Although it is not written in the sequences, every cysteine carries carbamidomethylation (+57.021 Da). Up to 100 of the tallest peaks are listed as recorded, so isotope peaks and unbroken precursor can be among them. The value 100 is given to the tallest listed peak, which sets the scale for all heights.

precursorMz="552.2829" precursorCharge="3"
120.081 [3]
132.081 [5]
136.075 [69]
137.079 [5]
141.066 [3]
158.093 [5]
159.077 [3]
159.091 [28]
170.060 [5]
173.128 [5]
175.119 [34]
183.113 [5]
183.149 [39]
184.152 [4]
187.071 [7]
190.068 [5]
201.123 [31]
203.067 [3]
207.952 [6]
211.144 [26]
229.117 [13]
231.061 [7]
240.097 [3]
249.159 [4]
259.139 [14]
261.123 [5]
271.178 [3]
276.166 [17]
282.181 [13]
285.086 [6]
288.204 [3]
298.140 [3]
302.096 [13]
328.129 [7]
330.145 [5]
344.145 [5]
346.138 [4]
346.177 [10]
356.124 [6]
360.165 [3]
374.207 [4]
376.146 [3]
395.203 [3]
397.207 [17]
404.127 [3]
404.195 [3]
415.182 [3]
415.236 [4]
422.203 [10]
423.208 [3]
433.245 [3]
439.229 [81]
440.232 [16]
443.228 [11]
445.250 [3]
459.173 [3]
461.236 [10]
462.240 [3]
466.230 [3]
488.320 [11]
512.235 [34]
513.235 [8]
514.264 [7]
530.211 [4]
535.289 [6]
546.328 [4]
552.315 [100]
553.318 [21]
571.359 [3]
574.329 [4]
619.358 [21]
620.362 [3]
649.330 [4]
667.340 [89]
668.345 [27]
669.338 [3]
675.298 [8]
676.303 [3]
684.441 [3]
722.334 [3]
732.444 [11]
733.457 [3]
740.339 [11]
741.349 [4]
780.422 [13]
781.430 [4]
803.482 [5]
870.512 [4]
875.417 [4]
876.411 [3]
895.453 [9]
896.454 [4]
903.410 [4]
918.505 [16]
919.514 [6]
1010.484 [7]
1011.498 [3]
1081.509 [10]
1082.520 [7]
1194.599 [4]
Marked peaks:
175.119: y1 +R
276.166: y2 +T
439.229: y3 +Y
667.340: y5 +DI
780.422: y6 +L
895.453: y7 +D
1010.484: y8 +D
1081.509: y9 +A
1194.599: y10 +I
201.123: b2 +LS
461.236: b4 +YP
574.329: b5 +I
875.417: b8 +ADD
158.093: y1-NH3
259.139: y2-NH3
422.203: y3-NH3
535.289: y4-NH3
649.330: y5-H2O
183.113: b2-H2O
346.177: b3-H2O
443.228: b4-H2O
173.128: a2
433.245: a4
546.328: a5
159.077: internal-AD-CO
183.149: internal-PI-CO
187.071: internal-AD
203.067: internal-DD-CO
211.144: internal-PI
229.117: internal-DL
231.061: internal-DD
261.123: internal-YP
282.181: internal-PIA
302.096: internal-ADD
344.145: internal-DDL
374.207: internal-YPI
397.207: internal-PIAD
415.182: internal-IADD
459.173: internal-DDLD
512.235: internal-PIADD
136.075: imm. Y
137.079: imm. Y M+1
184.152: internal-PI-CO M+1
423.208: y3-NH3 M+1
440.232: y3 M+1
462.240: b4 M+1
513.235: internal-PIADD M+1
668.345: y5 M+1
781.430: y6 M+1
896.454: y7 M+1
1082.520: y9 M+1
Peptide call: LSYPIADDLDIYTR
P(correct): 99%
PTMs: none
Chemical formula: C75H115N17O25
Theoretical neutral mass: 1653.8250 Da
Mass error: +1.1 ppm
Cleavages seen: 10 of 13
Order not fixed by the main ion series: L1-S2, Y3-P4, D10-I11

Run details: Digest: trypsin. For these measurements the instrument was Q Exactive and fragmentation was done by HCD.